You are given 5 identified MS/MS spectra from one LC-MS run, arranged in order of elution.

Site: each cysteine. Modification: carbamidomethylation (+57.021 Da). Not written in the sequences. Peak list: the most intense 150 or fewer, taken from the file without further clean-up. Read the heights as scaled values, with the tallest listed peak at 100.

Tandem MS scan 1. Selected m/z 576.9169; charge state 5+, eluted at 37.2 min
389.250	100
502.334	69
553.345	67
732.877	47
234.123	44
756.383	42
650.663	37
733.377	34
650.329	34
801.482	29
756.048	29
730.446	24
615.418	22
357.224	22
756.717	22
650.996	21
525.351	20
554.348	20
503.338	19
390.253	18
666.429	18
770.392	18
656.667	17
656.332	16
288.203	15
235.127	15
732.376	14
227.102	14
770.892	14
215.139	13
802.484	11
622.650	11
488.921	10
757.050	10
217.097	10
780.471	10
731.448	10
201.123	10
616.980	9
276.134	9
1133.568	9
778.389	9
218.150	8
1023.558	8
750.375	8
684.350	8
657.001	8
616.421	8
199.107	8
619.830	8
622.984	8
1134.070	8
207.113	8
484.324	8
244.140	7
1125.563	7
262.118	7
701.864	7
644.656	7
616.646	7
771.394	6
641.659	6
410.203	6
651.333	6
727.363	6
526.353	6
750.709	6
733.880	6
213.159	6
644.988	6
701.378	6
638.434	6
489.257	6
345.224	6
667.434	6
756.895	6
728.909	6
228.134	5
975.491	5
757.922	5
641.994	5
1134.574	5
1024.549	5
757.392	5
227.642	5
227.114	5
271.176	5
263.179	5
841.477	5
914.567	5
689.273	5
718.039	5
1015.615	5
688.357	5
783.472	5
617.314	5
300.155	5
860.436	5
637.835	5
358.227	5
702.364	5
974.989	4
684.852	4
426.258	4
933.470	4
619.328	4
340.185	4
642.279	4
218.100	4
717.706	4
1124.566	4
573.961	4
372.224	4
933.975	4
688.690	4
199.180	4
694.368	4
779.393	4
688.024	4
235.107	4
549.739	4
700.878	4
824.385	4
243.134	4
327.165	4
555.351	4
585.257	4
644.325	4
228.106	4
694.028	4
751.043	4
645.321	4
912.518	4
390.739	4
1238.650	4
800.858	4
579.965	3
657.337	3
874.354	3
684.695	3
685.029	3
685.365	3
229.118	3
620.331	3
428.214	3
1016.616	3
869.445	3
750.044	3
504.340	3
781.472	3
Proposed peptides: {"SRIPVINAGDGGHQHPTQTLADLLTIR": 0.99}
Mass error: +4.0 ppm; Matched intensity: 61%; Bond coverage: 20 of 26; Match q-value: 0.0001; Protein: Aspartate carbamoyltransferase (pyrB, A0AAQ2UB41); Protein's organism: Roseburia intestinalis
Fragment matches:
389.250 y_3
502.334 y_4
553.345 b_5
756.383 b_22+++ M+1
801.482 y_7
756.048 b_22+++
730.446 y_6
615.418 y_5
357.224 b_3
756.717 b_22+++ M+2
525.351 a_5
554.348 b_5 M+1
503.338 y_4 M+1
390.253 y_3 M+1
666.429 b_6
770.392 b_15++
656.667 b_19+++ M+1
656.332 b_19+++
288.203 y_2
770.892 b_15++ M+1
215.139 int TL
802.484 y_7 M+1
622.650 b_18+++
757.050 b_22+++ M+3
780.471 b_7
731.448 y_6 M+1
201.123 int DL-CO
1133.568 b_22++
1023.558 b_10
657.001 b_19+++ M+2
616.421 y_5 M+1
199.107 int PT
622.984 b_18+++ M+1
1134.070 b_22++ M+1
484.324 y_4-H2O
244.140 b_2
701.864 b_14++
771.394 b_15++ M+2
526.353 a_5 M+1
213.159 int VI
638.434 a_6
667.434 b_6 M+1
228.134 int IN
975.491 b_19-H2O++ M+1
1134.574 b_22++ M+2
227.642 b_4++
227.114 b_2-NH3
271.176 y_2-NH3
914.567 y_8
718.039 b_21+++ M+1
1015.615 y_9
783.472 y_7-H2O
300.155 int LAD
860.436 b_17-H2O++
637.835 b_13++
358.227 b_3 M+1
702.364 b_14++ M+1
974.989 b_19-H2O++
426.258 b_8++
933.470 b_18++
717.706 b_21+++
1124.566 b_22-H2O++
372.224 y_3-NH3
933.975 b_18++ M+1
694.368 b_20+++ M+1
327.165 int PTQ
555.351 b_5 M+2
694.028 b_20+++
390.739 b_7++
579.965 b_17+++
657.337 b_19+++ M+3
229.118 int DL
428.214 int PTQT
1016.616 y_9 M+1
869.445 b_17++
504.340 y_4 M+2
781.472 b_7 M+1

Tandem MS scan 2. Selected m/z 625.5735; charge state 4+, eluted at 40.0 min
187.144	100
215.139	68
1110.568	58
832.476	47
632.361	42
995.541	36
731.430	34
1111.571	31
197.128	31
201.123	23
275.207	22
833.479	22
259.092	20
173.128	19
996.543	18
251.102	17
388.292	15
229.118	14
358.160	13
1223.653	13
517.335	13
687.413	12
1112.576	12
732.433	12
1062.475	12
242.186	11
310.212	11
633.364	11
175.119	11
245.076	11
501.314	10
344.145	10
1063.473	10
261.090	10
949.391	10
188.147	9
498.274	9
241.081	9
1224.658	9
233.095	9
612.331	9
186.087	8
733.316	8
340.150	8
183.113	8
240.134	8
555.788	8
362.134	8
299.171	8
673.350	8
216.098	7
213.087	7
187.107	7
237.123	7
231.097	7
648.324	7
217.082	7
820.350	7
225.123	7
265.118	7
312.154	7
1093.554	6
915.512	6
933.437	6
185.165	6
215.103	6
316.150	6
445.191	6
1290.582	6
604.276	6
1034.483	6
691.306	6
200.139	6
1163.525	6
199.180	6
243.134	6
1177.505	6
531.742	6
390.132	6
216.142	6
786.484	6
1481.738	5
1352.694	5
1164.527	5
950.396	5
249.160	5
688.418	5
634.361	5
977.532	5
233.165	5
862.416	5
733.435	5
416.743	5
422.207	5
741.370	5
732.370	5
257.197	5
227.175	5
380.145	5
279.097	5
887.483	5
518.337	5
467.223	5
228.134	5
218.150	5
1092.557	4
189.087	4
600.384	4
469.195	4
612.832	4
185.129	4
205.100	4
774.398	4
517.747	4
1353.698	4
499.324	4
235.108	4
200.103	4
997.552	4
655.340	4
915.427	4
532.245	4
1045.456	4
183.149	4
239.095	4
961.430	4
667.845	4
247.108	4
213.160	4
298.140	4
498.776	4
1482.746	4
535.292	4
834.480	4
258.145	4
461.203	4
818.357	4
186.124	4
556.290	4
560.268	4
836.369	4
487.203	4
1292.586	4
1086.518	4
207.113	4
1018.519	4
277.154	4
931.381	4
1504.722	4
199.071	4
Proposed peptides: {"LTLSEKNTMEEIDYTVDELKK": 0.99}
Mass error: +7.5 ppm; Matched intensity: 75%; Bond coverage: 14 of 20; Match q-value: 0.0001
Fragment matches:
187.144 a_2
215.139 b_2
1110.568 y_9
832.476 y_7
632.361 y_5
995.541 y_8
731.430 y_6
1111.571 y_9 M+1
197.128 b_2-H2O
201.123 int LS
275.207 y_2
833.479 y_7 M+1
259.092 int EE
173.128 int LS-CO
996.543 y_8 M+1
251.102 int DY-CO
388.292 y_3
229.118 int ID
358.160 int EID
1223.653 y_10
517.335 y_4
1112.576 y_9 M+2
732.433 y_6 M+1
242.186 int LK
310.212 b_3-H2O
633.364 y_5 M+1
245.076 int DE
344.145 int VDE
261.090 int ME
188.147 a_2 M+1
498.274 y_8++
241.081 int EE-H2O
1224.658 y_10 M+1
233.095 int TM
612.331 y_10++
340.150 int EID-H2O
183.113 int LS-H2O
240.134 int EK-H2O
555.788 y_9++
362.134 int DYT-H2O
216.098 int NT
187.107 int VD-CO
237.123 int YT-CO
231.097 int EE-CO
217.082 int SE
225.123 int EI-H2O
265.118 int YT
215.103 int VD
316.150 int TVD
445.191 int TVDE
1034.483 y_17-NH3++
243.134 int EI
390.132 int MEE
216.142 b_2 M+1
1481.738 y_12
1352.694 y_11
977.532 y_8-H2O
733.435 y_6 M+2
416.743 y_7++
741.370 y_12++
732.370 y_12-H2O++
257.197 y_2-H2O
380.145 int DYT
279.097 int DY
887.483 b_8
518.337 y_4 M+1
1092.557 y_9-H2O
189.087 int SE-CO
612.832 y_10++ M+1
205.100 int TM-CO
1353.698 y_11 M+1
499.324 y_4-H2O
997.552 y_8 M+2
667.845 y_11-H2O++
247.108 int YT-H2O
298.140 int TVD-H2O
498.776 y_8++ M+1
1482.746 y_12 M+1
834.480 y_7 M+2
258.145 int EK
556.290 y_9++ M+1
487.203 int EEID
1086.518 y_18++
1018.519 b_9
1504.722 b_13
199.071 int SE-H2O

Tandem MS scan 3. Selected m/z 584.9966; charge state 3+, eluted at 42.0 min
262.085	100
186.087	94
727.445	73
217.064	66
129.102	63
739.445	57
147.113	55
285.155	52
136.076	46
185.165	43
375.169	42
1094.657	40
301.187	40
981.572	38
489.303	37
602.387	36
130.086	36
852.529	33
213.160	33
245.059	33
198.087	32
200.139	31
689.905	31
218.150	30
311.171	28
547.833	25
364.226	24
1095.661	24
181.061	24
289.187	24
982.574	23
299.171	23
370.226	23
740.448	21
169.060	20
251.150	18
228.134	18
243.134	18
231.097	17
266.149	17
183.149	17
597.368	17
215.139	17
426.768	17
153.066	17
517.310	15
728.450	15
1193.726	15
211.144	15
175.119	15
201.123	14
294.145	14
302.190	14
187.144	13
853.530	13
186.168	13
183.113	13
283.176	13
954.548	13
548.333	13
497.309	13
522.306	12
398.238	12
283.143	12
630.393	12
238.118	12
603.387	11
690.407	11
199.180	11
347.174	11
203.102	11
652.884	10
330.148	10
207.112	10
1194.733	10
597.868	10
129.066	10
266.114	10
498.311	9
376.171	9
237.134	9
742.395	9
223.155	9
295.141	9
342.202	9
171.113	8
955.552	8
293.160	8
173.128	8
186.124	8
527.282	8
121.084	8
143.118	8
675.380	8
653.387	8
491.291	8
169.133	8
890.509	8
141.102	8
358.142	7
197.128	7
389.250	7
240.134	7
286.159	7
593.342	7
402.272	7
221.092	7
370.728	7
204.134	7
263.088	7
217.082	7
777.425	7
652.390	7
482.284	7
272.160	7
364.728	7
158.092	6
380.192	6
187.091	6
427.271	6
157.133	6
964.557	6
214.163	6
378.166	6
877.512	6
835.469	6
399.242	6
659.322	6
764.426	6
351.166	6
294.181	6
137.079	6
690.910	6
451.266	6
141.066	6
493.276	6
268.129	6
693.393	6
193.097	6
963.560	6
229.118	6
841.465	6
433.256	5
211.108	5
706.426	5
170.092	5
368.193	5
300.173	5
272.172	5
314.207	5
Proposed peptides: {"M(ox)NIGQVLEIHLSLAAK": 0.99}
Mass error: +4.3 ppm; Matched intensity: 51%; Bond coverage: 13 of 15; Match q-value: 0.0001; Protein: DNA-directed RNA polymerase subunit beta (rpoB, C7GG93); Protein's organism: Roseburia intestinalis
Fragment matches:
262.085 b_2
129.102 y_1-H2O
739.445 y_7
147.113 y_1
285.155 int NIG
375.169 b_3
1094.657 y_10
981.572 y_9
489.303 y_5
602.387 y_6
130.086 y_1-NH3
852.529 y_8
245.059 b_2-NH3
198.087 b_2-CH4SO
200.139 y_2-H2O
689.905 y_13++
218.150 y_2
311.171 b_3-CH4SO
547.833 y_10++
1095.661 y_10 M+1
289.187 y_3
982.574 y_9 M+1
299.171 int IGQ
370.226 y_7++
740.448 y_7 M+1
597.368 y_11++
426.768 y_8++
1193.726 y_11
201.123 y_2-NH3
853.530 y_8 M+1
548.333 y_10++ M+1
398.238 int IGQV
603.387 y_6 M+1
690.407 y_13++ M+1
347.174 a_3
652.884 y_12-NH3++
1194.733 y_11 M+1
597.868 y_11++ M+1
376.171 b_3 M+1
342.202 int VLE
653.387 y_12-NH3++ M+1
491.291 y_9++
358.142 b_3-NH3
286.159 int NIG M+1
402.272 y_4
370.728 y_7++ M+1
263.088 b_2 M+1
652.390 y_12-H2O++
482.284 y_9-H2O++
272.160 y_3-NH3
380.192 int EIH
427.271 y_8++ M+1
964.557 y_9-H2O M+1
399.242 int IGQV M+1
659.322 b_6
690.910 y_13++ M+2
451.266 int IHLS
493.276 int LEIH
963.560 y_9-H2O
368.193 b_4-CH4SO
300.173 int IGQ M+1
314.207 int LSL
Probably mixed in: TEFYSEGTIPLQTLR (3+), giving y_1 175.119, b_2 231.097, b_3 378.166, y_3 389.250, y_4 517.310, y_5 630.393, y_6 727.445

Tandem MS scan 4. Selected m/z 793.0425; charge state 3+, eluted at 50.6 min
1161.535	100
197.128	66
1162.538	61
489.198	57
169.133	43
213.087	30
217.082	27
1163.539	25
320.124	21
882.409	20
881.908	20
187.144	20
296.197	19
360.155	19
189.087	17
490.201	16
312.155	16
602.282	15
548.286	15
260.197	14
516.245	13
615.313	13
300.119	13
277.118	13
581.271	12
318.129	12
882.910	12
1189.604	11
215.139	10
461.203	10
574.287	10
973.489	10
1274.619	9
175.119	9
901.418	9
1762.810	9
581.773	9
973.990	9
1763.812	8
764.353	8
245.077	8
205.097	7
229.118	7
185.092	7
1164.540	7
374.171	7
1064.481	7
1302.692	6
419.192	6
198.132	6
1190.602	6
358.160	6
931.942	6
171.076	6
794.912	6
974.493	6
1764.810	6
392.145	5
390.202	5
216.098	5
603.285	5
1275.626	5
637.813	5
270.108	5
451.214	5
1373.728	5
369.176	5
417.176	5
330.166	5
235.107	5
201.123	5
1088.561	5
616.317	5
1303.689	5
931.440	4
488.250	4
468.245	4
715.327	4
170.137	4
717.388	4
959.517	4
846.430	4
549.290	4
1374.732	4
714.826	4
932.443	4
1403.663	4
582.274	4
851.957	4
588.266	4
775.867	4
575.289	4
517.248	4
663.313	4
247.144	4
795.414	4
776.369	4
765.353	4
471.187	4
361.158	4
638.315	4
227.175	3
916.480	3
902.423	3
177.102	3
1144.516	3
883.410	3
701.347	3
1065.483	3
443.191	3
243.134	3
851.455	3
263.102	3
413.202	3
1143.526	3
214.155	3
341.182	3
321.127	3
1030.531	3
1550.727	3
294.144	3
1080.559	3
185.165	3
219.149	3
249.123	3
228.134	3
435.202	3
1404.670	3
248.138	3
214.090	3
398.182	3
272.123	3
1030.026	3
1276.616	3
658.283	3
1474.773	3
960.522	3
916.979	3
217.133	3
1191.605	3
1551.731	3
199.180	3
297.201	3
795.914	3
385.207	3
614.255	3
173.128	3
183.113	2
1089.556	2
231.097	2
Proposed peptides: {"FGDPVVPDFEIPYHTDIMER": 0.99}
Mass error: -1.7 ppm; Matched intensity: 56%; Bond coverage: 16 of 19; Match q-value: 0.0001; Protein: Serine--tRNA ligase (serS, C7G6M6); Protein's organism: Roseburia intestinalis
Fragment matches:
1161.535 y_9
1162.538 y_9 M+1
489.198 int PDFE
1163.539 y_9 M+2
320.124 b_3
882.409 y_14++ M+1
881.908 y_14++
296.197 int PVV
360.155 int PDF
490.201 int PDFE M+1
312.155 int DPV
602.282 int PDFEI
548.286 y_4
516.245 b_5
615.313 b_6
581.271 y_9++
882.910 y_14++ M+2
461.203 int TDIM
1274.619 y_10
175.119 y_1
901.418 y_7
1762.810 y_14
581.773 y_9++ M+1
1763.812 y_14 M+1
764.353 y_6
205.097 b_2
1164.540 y_9 M+3
374.171 y_6-NH3++
1064.481 y_8
931.942 y_15++ M+1
1764.810 y_14 M+2
392.145 int DFE
390.202 int FEI
603.285 int PDFEI M+1
1275.626 y_10 M+1
637.813 y_10++
270.108 int GDP
451.214 y_7++
369.176 int GDPV
417.176 b_4
330.166 int TDI
616.317 b_6 M+1
931.440 y_15++
488.250 a_5
549.290 y_4 M+1
932.443 y_15++ M+2
1403.663 y_11
582.274 y_9++ M+2
775.867 y_12++
517.248 b_5 M+1
663.313 y_5
776.369 y_12++ M+1
765.353 y_6 M+1
361.158 int PDF M+1
638.315 y_10++ M+1
902.423 y_7 M+1
177.102 a_2
1144.516 y_9-NH3
883.410 y_14++ M+3
1065.483 y_8 M+1
1143.526 y_9-H2O
321.127 b_3 M+1
1550.727 y_12
435.202 y_3
1404.670 y_11 M+1
398.182 int PYH
1551.731 y_12 M+1
297.201 int PVV M+1
614.255 int PYHTD

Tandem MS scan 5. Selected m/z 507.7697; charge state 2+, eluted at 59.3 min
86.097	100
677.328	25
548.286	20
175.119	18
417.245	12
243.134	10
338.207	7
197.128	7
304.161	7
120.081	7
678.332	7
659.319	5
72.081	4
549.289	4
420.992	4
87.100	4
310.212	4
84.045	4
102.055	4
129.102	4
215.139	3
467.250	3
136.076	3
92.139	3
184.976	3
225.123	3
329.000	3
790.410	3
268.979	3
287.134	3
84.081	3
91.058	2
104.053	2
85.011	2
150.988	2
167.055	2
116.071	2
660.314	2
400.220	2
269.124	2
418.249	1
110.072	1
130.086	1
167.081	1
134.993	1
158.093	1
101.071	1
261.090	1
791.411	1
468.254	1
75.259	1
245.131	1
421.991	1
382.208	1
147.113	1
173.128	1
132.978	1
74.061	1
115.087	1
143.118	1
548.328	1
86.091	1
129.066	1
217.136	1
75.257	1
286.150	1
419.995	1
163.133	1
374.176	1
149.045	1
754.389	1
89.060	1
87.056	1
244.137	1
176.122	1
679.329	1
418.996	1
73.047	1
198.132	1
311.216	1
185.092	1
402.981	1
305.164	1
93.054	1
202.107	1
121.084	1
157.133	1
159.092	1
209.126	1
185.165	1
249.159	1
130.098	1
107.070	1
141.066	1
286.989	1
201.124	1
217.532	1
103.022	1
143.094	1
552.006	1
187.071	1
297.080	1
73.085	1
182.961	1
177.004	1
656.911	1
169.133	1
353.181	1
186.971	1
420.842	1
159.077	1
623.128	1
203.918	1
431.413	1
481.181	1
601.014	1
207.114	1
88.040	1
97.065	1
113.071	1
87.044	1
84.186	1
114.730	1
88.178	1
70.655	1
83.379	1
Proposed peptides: {"(pyro)-QLIEMLER": 0.99}
Mass error: +3.2 ppm; Matched intensity: 77%; Bond coverage: 6 of 7; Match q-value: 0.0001; Protein: Glucose-1-phosphate adenylyltransferase (glgD, C7G8C4); Protein's organism: Roseburia intestinalis
Fragment matches:
86.097 L/I immonium
677.328 y_5
548.286 y_4
175.119 y_1
417.245 y_3
243.134 int IE
338.207 b_3
197.128 a_2
304.161 y_2
678.332 y_5 M+1
659.319 y_5-H2O
549.289 y_4 M+1
87.100 L/I immonium M+1
310.212 a_3
84.045 a_1
102.055 E immonium
215.139 int IE-CO
467.250 b_4
225.123 b_2
790.410 y_6
287.134 y_2-NH3
104.053 M immonium
400.220 y_3-NH3
418.249 y_3 M+1
158.093 y_1-NH3
101.071 Q immonium
261.090 int EM
791.411 y_6 M+1
468.254 b_4 M+1
245.131 int ML
217.136 int ML-CO
286.150 y_2-H2O
374.176 int IEM
244.137 int IE M+1
176.122 y_1 M+1
198.132 a_2 M+1
311.216 a_3 M+1
305.164 y_2 M+1
207.114 b_2-H2O

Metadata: The sample comes from Roseburia intestinalis L1-82. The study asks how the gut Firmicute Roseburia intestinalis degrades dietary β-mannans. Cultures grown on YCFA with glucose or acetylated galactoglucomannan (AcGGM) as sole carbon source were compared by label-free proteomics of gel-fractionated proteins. Sample details: strain: L1-82; genome: PRJNA30005; medium: YCFA with 0.5% glucose; time: mid-exponential phase. The sample was digested using trypsin. The measurements used Q Exactive as the mass spectrometer and HCD for fragmentation.